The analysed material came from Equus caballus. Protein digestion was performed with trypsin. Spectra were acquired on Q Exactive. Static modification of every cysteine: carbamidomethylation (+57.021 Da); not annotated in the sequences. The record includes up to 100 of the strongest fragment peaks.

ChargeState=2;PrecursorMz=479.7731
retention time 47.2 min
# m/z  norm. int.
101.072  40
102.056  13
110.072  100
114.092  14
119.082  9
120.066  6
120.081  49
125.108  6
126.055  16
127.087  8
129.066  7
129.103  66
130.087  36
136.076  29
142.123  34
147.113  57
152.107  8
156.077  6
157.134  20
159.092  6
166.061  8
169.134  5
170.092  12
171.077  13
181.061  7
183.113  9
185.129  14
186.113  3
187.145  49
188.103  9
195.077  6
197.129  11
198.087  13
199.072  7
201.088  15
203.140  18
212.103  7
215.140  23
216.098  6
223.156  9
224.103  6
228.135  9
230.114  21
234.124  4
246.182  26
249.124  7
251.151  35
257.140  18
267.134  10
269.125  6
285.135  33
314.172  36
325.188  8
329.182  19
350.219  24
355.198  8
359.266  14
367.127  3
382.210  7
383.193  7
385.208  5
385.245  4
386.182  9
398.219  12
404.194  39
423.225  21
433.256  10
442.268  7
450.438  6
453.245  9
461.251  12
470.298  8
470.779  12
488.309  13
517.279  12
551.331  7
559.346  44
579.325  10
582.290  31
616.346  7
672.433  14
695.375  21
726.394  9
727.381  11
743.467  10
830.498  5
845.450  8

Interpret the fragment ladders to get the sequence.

The precursor ion (m/z 479.7731, charge 2+) has a neutral mass of 957.532 Da.

From a start of water plus a proton (19.018), the y ions read from the C-terminal end:
y1 120.066: +101.048 = T
y2 267.134: +147.068 = F
y3 404.194: +137.060 = H
y4 517.279: +113.085 = L/I
y5 616.346: +99.067 = V
y7 845.450: +229.104 = a gap consistent with Q + T
From the last y ion up to MH+: 113.09 = L/I

Reading the b ions from the N-terminus, with a proton (1.007) as the start:
b2 215.140: +214.133 = a gap consistent with L/I + T
b4 442.268: +227.128 = a gap consistent with A + R, or L/I + N, or Q + V

Across the two ladders, b 215.140 to the complement of y 845.450: 101.04 = T
Across the two ladders, b 215.140 to the complement of y 616.346: 128.06 = Q

The spectrum matches ITQVLHFT, whose calculated mass is 957.528 Da. Note that the steps do not separate L from I.

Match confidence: confident, 99%
Assignments: 120.07 y1; 267.13 y2; 404.19 y3; 517.28 y4; 616.35 y5; 845.45 y7; 215.14 b2; 442.27 b4; 102.06 y1-H2O; 249.12 y2-H2O; 386.18 y3-H2O; 726.39 y6-H2O; 727.38 y6-NH3; 197.13 b2-H2O; 325.19 b3-H2O; 187.15 a2; 329.18 int TQV; 350.22 int VLH; 398.22 int LHF; 101.07 immonium Q; 110.07 immonium H; 120.08 immonium F